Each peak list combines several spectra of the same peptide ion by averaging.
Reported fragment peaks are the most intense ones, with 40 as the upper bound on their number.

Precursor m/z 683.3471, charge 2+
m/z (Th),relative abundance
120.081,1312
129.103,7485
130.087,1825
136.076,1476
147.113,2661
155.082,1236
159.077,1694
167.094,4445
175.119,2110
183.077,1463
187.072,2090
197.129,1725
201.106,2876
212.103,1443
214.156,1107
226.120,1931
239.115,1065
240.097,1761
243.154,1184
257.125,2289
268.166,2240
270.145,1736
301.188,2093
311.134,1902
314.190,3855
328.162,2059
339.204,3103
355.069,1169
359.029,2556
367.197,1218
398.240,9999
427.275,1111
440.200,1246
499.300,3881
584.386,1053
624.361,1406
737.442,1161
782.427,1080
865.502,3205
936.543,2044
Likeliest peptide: DAGDAAGALAHLQR
Assignment confidence: high, 90%
Molecular formula: C56H92N20O20
Monoisotopic mass: 1364.6797 Da
Explained intensity: 15%
Stretches of unproven order: D1-A2, G3-A5, G7-A8, A10-Q13
Fragment matches: 159.077 (a2) | 175.119 (y1) | 187.072 (b2) | 624.361 (y5) | 737.442 (y6) | 865.502 (y8) | 936.543 (y9)

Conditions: The origin of the sample is Escherichia coli. Spectra were acquired by HCD fragmentation.